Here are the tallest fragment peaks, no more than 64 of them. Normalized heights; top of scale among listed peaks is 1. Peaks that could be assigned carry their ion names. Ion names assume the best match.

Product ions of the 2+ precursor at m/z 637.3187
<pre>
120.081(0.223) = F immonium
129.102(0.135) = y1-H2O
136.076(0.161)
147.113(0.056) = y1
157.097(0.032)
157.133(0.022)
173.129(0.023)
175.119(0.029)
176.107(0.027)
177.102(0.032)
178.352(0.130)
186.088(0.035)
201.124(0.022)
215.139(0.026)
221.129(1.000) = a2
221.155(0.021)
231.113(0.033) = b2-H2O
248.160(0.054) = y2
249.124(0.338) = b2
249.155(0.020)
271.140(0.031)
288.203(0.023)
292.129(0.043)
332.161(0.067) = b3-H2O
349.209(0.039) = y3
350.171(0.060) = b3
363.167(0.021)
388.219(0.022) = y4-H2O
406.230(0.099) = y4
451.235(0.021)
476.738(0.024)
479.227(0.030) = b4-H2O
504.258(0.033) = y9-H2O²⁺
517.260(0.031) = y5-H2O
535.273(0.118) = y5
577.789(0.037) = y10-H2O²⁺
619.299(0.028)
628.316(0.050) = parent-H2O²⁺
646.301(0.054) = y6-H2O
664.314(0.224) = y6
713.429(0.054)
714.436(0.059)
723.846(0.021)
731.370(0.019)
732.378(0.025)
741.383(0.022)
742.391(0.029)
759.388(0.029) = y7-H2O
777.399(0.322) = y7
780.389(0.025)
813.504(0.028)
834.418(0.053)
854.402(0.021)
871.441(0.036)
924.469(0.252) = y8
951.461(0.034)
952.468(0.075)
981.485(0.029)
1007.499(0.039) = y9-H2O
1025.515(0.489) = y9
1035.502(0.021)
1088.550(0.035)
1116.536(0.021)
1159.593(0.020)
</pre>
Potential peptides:
* TFTFLEEGTTK (99%)
PTMs: none
Share of listed intensity explained: 73%
Observed mass: 1272.623 Da

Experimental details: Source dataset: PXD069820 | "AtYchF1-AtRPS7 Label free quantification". The analysed material came from Arabidopsis thaliana. Total protein from 11-day-old whole seedlings, chloroform-methanol precipitation, urea lysis, DTT/iodoacetamide, overnight tryptic digestion, C18 desalting; label-free LC-MS/MS on an Orbitrap Fusion Lumos. Digestion: trypsin. Tandem mass spectra were obtained on Orbitrap Fusion Lumos by means of HCD fragmentation.